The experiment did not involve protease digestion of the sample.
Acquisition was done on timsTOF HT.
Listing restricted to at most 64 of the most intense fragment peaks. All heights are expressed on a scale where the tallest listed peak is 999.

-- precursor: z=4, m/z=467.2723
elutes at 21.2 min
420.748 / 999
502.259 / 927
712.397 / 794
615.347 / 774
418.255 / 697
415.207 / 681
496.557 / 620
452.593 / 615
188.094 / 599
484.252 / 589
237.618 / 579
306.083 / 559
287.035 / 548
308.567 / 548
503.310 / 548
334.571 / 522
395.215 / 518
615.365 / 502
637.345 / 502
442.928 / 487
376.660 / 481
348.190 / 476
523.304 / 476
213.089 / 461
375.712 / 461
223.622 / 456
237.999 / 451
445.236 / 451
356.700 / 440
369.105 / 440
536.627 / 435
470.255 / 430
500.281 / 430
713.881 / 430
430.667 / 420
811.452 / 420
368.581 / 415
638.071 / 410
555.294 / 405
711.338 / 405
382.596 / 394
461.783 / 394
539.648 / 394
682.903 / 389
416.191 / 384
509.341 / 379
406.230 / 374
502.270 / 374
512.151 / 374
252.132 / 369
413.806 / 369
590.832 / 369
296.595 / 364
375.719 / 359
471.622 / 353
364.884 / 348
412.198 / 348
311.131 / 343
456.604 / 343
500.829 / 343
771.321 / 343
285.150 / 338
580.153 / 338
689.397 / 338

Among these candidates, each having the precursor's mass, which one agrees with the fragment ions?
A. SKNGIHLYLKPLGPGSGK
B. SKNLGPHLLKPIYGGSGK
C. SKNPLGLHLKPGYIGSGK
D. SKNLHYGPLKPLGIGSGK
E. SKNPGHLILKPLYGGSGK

A, SKNGIHLYLKPLGPGSGK.

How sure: confident, 99%
Peak annotations: y4+ = 348.190; y5+ = 445.236; y6+ = 502.259; y7+ = 615.347; y8+ = 712.397; y8++ = 356.700; y9++ = 420.748; y12++ = 615.365; b5+ = 500.281; b6+ = 637.345; b7++ = 375.719; b12++ = 682.903; y6-H2O+ = 484.252